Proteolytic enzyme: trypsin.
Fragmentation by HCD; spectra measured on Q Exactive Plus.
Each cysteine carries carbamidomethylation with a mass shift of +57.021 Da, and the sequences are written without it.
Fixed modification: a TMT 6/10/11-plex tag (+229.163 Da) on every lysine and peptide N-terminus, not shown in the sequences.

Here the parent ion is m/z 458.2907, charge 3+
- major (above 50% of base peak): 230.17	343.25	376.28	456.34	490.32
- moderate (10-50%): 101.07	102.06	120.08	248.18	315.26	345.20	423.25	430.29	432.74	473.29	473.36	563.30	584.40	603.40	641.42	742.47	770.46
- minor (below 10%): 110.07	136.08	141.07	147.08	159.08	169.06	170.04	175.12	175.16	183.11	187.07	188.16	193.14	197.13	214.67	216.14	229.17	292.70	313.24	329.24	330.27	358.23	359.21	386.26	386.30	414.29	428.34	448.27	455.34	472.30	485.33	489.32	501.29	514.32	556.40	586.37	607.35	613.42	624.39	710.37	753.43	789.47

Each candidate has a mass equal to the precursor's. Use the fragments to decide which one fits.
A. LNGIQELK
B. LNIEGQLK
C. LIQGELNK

It's C: LIQGELNK.

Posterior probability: 0.99
Fragment ions:
376.28 → y1
490.32 → y2
603.40 → y3
789.47 → y5
343.25 → b1
456.34 → b2
584.40 → b3
641.42 → b4
770.46 → b5
473.29 → y2-NH3
586.37 → y3-NH3
624.39 → b4-NH3
753.43 → b5-NH3
315.26 → a1
428.34 → a2
556.40 → a3
613.42 → a4
742.47 → a5
159.08 → GE-CO internal
169.06 → GE-H2O internal
187.07 → GE internal
101.07 → imm Q
102.06 → imm E
230.17 → intact tag